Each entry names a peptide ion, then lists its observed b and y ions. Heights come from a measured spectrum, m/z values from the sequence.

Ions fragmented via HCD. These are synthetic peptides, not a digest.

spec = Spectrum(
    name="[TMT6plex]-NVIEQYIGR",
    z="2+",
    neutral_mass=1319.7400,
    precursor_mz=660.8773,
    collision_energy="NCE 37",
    moz=[175.119,232.140,344.213,345.224,443.282,508.288,556.366,636.346,685.408,765.389,813.467,878.473,976.530,977.541,1089.614],
    relInt=[40,14,63,14,66,13,58,44,73,28,100,40,43,59,8],
    assignment=["y1+","y2+","b1+","y3+","b2+","y4+","b3+","y5+","b4+","y6+","b5+","y7+","b6+","y8+","b7+"]
)

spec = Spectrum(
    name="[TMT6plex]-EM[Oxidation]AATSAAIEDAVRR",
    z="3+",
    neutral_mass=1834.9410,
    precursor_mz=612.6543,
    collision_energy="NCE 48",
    moz=[175.119,215.648,251.166,308.680,331.220,359.213,373.201,429.743,430.288,465.262,500.780,501.326,506.248,544.296,577.285,594.820,616.353,630.339,648.322,665.857,745.395,749.370,836.402,858.479,907.439,929.516],
    relInt=[100,1,41,10,43,37,4,5,2,6,5,14,19,10,26,3,5,2,10,3,6,4,3,2,2,3],
    assignment=["y1+","y3++","y4++","y5++","y2+","b1+","y6++","y7++","y3+","y8++","y9++","y4+","b2+","y10++","b3+","y11++","y5+","y12++","b4+","y13++","y6+","b5+","b6+","y7+","b7+","y8+"]
)

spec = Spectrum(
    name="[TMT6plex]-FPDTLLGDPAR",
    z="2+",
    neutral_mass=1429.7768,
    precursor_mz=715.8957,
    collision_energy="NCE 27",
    moz=[175.119,343.209,377.239,589.318,803.450,842.473,916.534,1054.553,1088.583],
    relInt=[6,100,21,11,1,5,1,7,24],
    assignment=["y1+","y3+","b1+","b3+","b5+","y8+","b6+","y10+","b8+"]
)

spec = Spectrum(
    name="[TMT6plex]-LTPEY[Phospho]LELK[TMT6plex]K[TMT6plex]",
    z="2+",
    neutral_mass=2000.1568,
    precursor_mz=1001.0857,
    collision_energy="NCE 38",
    moz=[343.254,376.276,444.302,541.355,666.391,670.397,733.534,779.438,813.451,829.962,846.618,913.427,975.660,1026.511,1088.744,1155.554,1268.638,1331.774,1557.869,1625.896,1658.917],
    relInt=[95,40,100,2,4,13,27,23,7,9,22,5,15,4,8,8,4,3,25,3,7],
    assignment=["b1+","y1+","b2+","b3+","y6++","b4+","y2+","y8++","b9++","y9++","y3+","b5+","y4+","b6+","y5+","b7+","b8+","y6+","y8+","b9+","y9+"]
)

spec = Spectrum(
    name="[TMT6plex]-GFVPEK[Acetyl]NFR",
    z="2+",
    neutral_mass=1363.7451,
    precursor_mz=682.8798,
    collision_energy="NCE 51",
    moz=[175.119,287.192,322.187,434.260,436.230,533.328,606.336,735.378,759.424,832.431],
    relInt=[42,73,8,100,4,42,7,2,4,5],
    assignment=["y1+","b1+","y2+","b2+","y3+","b3+","y4+","y5+","b5+","y6+"]
)

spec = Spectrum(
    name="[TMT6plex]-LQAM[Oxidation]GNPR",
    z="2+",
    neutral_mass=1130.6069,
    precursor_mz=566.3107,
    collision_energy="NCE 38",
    moz=[175.119,272.172,343.254,386.215,443.236,471.313,542.350,661.309,689.385,746.407,789.367,860.450],
    relInt=[43,60,100,10,44,63,57,6,10,6,11,19],
    assignment=["y1+","y2+","b1+","y3+","y4+","b2+","b3+","y6+","b4+","b5+","y7+","b6+"]
)

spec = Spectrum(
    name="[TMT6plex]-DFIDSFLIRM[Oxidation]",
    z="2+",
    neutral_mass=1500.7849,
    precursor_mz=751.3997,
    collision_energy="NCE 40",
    moz=[166.053,345.197,492.266,605.350,668.877,720.377,782.423,807.409,954.477,1067.561,1180.645],
    relInt=[4,62,36,27,8,100,3,59,58,47,16],
    assignment=["y1+","b1+","b2+","b3+","b9++","b4+","y6+","b5+","b6+","b7+","b8+"]
)

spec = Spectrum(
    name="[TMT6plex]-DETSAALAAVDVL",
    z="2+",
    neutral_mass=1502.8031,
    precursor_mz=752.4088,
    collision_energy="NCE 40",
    moz=[231.170,474.240,575.287,662.319,733.357,804.394,917.478,988.515,1059.552],
    relInt=[5,3,4,9,36,100,13,10,5],
    assignment=["y2+","b2+","b3+","b4+","b5+","b6+","b7+","b8+","b9+"]
)

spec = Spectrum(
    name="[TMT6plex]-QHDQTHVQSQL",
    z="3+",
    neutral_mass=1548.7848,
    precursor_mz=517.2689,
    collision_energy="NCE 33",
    moz=[132.102,248.147,305.661,347.193,358.229,369.690,420.214,475.251,488.744,495.288,538.278,602.307,610.315,645.823,709.852,738.373,839.421,976.480],
    relInt=[22,6,10,2,7,6,4,19,100,6,59,62,9,31,10,5,15,5],
    assignment=["y1+","b2++","b3++","y3+","b1+","b4++","b5++","y4+","b6++","b2+","b7++","b8++","b3+","b9++","b10++","b4+","b5+","b6+"]
)

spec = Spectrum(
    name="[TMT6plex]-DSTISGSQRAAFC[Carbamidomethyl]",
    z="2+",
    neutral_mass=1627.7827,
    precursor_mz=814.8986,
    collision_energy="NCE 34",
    moz=[179.048,326.117,345.197,397.154,432.229,533.277,581.307,616.825,624.292,646.361,652.344,725.878,733.393,752.351,790.414,839.383,877.446,896.404,983.436,1005.505,1096.520,1197.568,1284.600],
    relInt=[69,46,100,3,33,56,38,13,8,44,23,26,23,5,15,3,13,13,23,8,13,10,36],
    assignment=["y1+","y2+","b1+","y3+","b2+","b3+","b9++","b10++","y5+","b4+","b11++","b12++","b5+","y6+","b6+","y7+","b7+","y8+","y9+","b8+","y10+","y11+","y12+"]
)